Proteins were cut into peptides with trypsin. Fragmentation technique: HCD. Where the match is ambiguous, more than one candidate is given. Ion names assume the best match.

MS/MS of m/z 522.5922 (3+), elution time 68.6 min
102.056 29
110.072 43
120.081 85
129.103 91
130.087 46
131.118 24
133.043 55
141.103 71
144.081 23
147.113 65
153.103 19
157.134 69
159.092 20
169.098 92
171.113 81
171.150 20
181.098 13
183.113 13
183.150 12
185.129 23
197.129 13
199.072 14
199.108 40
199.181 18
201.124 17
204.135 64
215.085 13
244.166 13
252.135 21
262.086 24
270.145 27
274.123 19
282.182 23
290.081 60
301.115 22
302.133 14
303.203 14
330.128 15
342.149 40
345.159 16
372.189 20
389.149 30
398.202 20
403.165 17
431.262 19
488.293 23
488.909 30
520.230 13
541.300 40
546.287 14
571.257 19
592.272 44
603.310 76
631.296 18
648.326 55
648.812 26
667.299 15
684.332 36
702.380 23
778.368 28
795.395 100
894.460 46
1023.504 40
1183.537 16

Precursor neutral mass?
The expression (m/z − 1.00728) × 3 evaluates to 1564.755 Da.

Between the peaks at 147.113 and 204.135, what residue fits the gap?
Here the gap is 57.022, a match for glycine (G) with its residue mass of 57.021.

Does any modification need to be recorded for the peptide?
Yes. To report: carbamidomethylation on C5 and carbamidomethylation on C9.

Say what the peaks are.
m/z 102.06: imm E
m/z 120.08: imm F
m/z 129.10: y1-H2O+
m/z 130.09: y1-NH3+
m/z 133.04: imm C(cam)
m/z 141.10: internal-PA-CO
m/z 147.11: y1+
m/z 157.13: internal-AL-CO
m/z 169.10: internal-PA
m/z 171.11: a2+
m/z 181.10: b2-H2O+
m/z 185.13: internal-AL
m/z 199.11: b2+
m/z 204.14: y2+
m/z 252.14: b3-H2O+
m/z 262.09: internal-C[+57.0215]E-CO
m/z 270.15: b3+
m/z 274.12: internal-LC[+57.0215]
m/z 282.18: internal-PAL
m/z 290.08: internal-C[+57.0215]E
m/z 345.16: internal-ALC[+57.0215]
m/z 389.15: internal-C[+57.0215]EV
m/z 398.20: y6++
m/z 403.17: internal-LC[+57.0215]E
m/z 488.29: y4+
m/z 488.91: y12+++
m/z 571.26: internal-PALC[+57.0215]E
m/z 592.27: y9++
m/z 631.30: y5-NH3+
m/z 648.33: y5+
m/z 648.81: y10++
m/z 684.33: y11++
m/z 778.37: y6-NH3+
m/z 795.40: y6+
m/z 894.46: y7+
m/z 1023.50: y8+
m/z 1183.54: y9+

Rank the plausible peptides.
TPALC[+57.0215]EVFC[+57.0215]RQGK
Estimated probability: 0.99